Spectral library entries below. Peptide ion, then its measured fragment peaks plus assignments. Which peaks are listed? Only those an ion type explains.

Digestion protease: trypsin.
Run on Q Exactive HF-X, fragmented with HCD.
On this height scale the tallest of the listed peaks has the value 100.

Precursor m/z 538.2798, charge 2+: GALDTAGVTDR
101.073: 19 a2
129.068: 18 b2
157.135: 5 int. AL-CO
173.094: 5 int. TA
173.131: 4 int. VT-CO
175.121: 35 y1
183.115: 5 int. VT-H2O
185.131: 4 int. AL
201.126: 12 int. VT
217.085: 13 int. DT
229.121: 29 int. LD
230.118: 6 int. TAG
242.153: 21 b3
300.160: 5 int. ALD
312.159: 5 int. LDT-H2O
330.170: 8 int. LDT
345.146: 8 int. DTAG
351.186: 9 y7-H2O++
357.180: 13 b4
374.172: 5 y3-NH3
391.199: 25 y3
408.702: 9 y8-H2O++
458.231: 6 b5
465.243: 7 y9-H2O++
490.270: 13 y4
511.256: 5 b6-H2O
529.278: 10 y5-H2O
547.291: 100 y5
618.329: 65 y6
719.378: 76 y7
816.396: 22 y8-H2O
834.406: 90 y8
929.480: 4 y9-H2O
947.489: 12 y9
Certainty: 99%

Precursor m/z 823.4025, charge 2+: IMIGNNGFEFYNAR
104.055: 6 M immonium
120.083: 32 F immonium
136.078: 6 Y immonium
171.115: 7 int. IG
175.121: 14 y1
217.140: 100 a2
245.135: 94 b2
246.163: 8 y2
285.159: 7 int. IGN
302.156: 4 int. MIG
360.203: 18 y3
523.270: 29 y4
670.342: 43 y5
692.830: 7 y12-NH3++
701.339: 9 y12++
799.383: 38 y6
946.454: 16 y7
1003.476: 43 y8
1100.498: 4 y9-NH3
1117.520: 22 y9
1231.564: 16 y10
1271.553: 13 y11-NH3
1288.589: 64 y11
1401.674: 24 y12
Certainty: 99%

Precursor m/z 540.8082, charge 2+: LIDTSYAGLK
129.104: 71 y1-H2O
130.088: 33 y1-NH3
136.078: 28 Y immonium
147.115: 49 y1
199.183: 100 a2
227.179: 18 b2
317.222: 14 y3
388.260: 12 y4
638.362: 10 y6
739.408: 18 y7
854.436: 92 y8
967.518: 12 y9
Certainty: 99%

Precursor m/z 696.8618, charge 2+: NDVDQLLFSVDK
101.073: 4 Q immonium
120.083: 9 F immonium
129.104: 12 y1-H2O
130.088: 6 y1-NH3
147.115: 15 y1
187.110: 10 int. SV
202.085: 28 a2
212.070: 5 b2-H2O
213.054: 5 b2-NH3
215.106: 6 int. DV
230.080: 100 b2
242.153: 5 int. QL
244.096: 10 int. DQ
262.143: 26 y2
301.156: 4 a3
311.138: 4 b3-H2O
312.123: 10 b3-NH3
329.150: 42 b3
343.164: 6 int. VDQ
357.182: 14 int. DQL
361.213: 10 y3
427.151: 4 b4-NH3
444.177: 7 b4
448.246: 34 y4
470.268: 7 int. DQLL
595.317: 37 y5
668.297: 4 b6-NH3
685.321: 4 b6
708.402: 32 y6
821.490: 21 y7
932.527: 9 y8-NH3
949.547: 12 y8
1047.558: 4 y9-NH3
1064.576: 47 y9
1163.647: 16 y10
Certainty: 99%